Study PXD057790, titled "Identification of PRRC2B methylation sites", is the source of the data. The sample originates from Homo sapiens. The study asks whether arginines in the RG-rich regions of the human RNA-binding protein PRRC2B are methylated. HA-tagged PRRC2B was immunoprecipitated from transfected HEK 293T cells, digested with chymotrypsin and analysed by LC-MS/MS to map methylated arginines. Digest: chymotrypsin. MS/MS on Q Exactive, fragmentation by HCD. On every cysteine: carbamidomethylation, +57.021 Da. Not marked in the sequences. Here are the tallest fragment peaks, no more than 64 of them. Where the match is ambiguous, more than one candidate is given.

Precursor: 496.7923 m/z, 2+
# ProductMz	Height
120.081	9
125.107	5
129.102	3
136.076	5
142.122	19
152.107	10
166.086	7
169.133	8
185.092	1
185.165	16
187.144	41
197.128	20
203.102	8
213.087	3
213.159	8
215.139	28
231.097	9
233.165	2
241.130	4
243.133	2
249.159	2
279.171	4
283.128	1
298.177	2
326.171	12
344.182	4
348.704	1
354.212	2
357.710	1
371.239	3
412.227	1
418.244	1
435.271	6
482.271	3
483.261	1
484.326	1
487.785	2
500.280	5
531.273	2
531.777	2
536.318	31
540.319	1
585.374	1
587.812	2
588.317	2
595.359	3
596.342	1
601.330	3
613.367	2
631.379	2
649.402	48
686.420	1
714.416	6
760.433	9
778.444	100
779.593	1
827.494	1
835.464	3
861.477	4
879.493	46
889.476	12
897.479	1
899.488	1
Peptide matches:
1. LTELTRLF (99%)
PTMs: none
Precursor mass error: -0.2 ppm
Matched intensity: 76%
Bonds covered: 7 of 7
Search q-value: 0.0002
From protein: Signal recognition particle 14 kDa protein (SRP14, P37108)
Protein's organism: Homo sapiens
Measured neutral mass: 991.570 Da
Order not shown by the fragments: none
Peaks accounted for:
immonium F: 120.081
y1: 166.086
a2: 187.144
b2-18: 197.128
int(TE-28): 203.102
int(TE-18): 213.087
b2: 215.139
int(TE): 231.097
int(EL): 243.133
y2: 279.171
b3-18: 326.171
b3: 344.182
b6-18^2+: 348.704
b6^2+: 357.710
int(LTR): 371.239
y3-17: 418.244
y3: 435.271
int(LTRL): 484.326
precursor-18^2+: 487.785
int(ELTR): 500.280
y4: 536.318
y5: 649.402
a6: 686.420
b6: 714.416
y6-18: 760.433
y6: 778.444
b7: 827.494
y7-18: 861.477
y7: 879.493